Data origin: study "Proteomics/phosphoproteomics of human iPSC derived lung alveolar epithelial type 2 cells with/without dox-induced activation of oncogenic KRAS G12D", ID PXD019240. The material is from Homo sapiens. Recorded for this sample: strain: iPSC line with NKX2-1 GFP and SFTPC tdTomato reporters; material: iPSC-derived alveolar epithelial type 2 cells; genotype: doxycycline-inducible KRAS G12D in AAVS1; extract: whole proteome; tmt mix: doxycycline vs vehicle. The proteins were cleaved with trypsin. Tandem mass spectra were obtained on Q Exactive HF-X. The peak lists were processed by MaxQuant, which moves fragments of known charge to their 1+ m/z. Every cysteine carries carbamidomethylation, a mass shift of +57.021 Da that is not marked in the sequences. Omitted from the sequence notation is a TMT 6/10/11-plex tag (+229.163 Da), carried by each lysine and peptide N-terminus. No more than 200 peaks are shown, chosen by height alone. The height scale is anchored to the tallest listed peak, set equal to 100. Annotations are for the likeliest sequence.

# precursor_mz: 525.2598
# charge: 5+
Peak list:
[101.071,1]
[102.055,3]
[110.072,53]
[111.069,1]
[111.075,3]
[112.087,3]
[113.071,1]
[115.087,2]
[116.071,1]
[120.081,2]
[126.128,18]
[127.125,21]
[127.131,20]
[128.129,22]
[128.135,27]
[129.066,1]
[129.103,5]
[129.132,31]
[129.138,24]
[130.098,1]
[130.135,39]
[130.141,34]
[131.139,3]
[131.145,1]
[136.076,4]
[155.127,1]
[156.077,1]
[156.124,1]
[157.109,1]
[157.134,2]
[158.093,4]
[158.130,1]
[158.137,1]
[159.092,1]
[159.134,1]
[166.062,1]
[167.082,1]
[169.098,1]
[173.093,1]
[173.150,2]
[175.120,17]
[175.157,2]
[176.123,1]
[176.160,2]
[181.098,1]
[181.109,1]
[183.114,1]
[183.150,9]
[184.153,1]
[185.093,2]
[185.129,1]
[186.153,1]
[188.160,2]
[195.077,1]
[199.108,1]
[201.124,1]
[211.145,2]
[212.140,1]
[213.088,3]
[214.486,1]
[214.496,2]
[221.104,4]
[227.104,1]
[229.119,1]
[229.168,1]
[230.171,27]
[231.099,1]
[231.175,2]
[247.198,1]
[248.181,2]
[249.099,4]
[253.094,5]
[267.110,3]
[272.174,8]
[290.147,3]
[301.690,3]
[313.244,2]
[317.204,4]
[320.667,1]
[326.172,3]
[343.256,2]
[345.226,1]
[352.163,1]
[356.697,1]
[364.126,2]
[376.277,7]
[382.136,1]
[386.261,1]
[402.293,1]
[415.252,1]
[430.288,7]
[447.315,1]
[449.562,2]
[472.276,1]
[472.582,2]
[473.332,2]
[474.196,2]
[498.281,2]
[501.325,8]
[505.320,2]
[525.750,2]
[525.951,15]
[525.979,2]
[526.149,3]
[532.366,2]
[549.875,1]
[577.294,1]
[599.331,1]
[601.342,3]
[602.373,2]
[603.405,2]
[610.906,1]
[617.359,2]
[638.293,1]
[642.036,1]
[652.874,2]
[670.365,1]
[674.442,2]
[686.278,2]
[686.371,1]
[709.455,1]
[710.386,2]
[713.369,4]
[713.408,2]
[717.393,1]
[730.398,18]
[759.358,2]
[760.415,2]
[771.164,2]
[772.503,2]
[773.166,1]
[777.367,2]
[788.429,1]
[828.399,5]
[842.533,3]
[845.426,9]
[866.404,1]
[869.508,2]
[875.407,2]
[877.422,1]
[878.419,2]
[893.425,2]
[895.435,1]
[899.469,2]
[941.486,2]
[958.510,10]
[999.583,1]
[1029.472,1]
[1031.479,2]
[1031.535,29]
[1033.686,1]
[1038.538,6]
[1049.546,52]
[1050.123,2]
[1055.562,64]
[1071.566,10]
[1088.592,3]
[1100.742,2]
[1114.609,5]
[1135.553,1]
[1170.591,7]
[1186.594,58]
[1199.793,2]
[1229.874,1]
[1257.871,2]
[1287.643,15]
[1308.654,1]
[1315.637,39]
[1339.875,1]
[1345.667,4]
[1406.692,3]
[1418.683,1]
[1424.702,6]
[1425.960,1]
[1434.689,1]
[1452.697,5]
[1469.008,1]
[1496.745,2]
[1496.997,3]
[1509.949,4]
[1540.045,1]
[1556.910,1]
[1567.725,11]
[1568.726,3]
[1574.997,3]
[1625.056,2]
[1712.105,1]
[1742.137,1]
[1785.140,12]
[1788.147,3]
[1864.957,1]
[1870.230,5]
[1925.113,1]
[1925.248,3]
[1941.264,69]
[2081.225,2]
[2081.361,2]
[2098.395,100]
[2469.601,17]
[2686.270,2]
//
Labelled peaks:
- y1 +R, 175.120
- y2 +P, 272.174
- y6, 730.398
- y7 +D, 845.426
- y8 +L, 958.510
- y9 +P, 1055.562
- y10 +D, 1170.591
- b1 +S, 317.204
- b2 +L, 430.288
- b3 +A, 501.325
- b5 +PD, 713.408
- b6 +R, 869.508
- b8 +SD, 1071.566
- b9 +D, 1186.594
- b10 +E, 1315.637
- b11 +H, 1452.697
- b12 +D, 1567.725
- y1-H2O, 157.109
- y1-NH3, 158.093
- y4-NH3, 498.281
- y5-NH3, 599.331
- y6-NH3, 713.369
- y6-H2O 2+, 356.697
- y7-NH3, 828.399
- y8-NH3, 941.486
- y9-NH3, 1038.538
- y12-H2O, 1418.683
- b11-H2O, 1434.689
- a2, 402.293
- a3, 473.332
- a10, 1287.643
- a11, 1424.702
- int LA-CO, 157.134
- int AP, 169.098
- int PL-CO, 183.150
- int PD-CO, 185.093
- int LA, 185.129
- int LD-CO, 201.124
- int PL, 211.145
- int PD, 213.088
- int LD, 229.119
- int EH-H2O, 249.099
- int HD, 253.094
- int EH, 267.110
- int DPL, 326.172
- int DEH-H2O, 364.126
- int DEH, 382.136
- int DRSD, 474.196
- int PDRSDD, 686.278
- immonium E, 102.055
- immonium H, 110.072
- immonium R-NH3, 112.087
- tag ion, 230.171
- reporter, 126.128
- reporter, 127.125
- reporter, 127.131
- reporter, 128.129
- reporter, 128.135
- reporter, 129.132
- reporter, 129.138
- reporter, 130.135
- reporter, 130.141
- reporter, 131.139
- reporter, 131.145
- immonium H iso1, 111.075
- y1 iso1, 176.123
- int PL-CO iso1, 184.153
- tag ion iso1, 231.175
- b12 iso1, 1568.726
Peptide matches:
  SLAPDRSDDEHDPLDNTSRPR - 0.99
PTMs: only the fixed ones
Theoretical neutral mass: 2621.2633 Da
Intensity explained: 58%
Bonds covered: 15 of 20
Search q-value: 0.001
Protein: Unconventional myosin-XVIIIa (MYO18A, Q92614)
Location: 2014-2034
Taxon: Homo sapiens
Observed mass: 2621.263 Da
Residues whose order the peaks leave open: P4-D5, S7-D8, N16-R19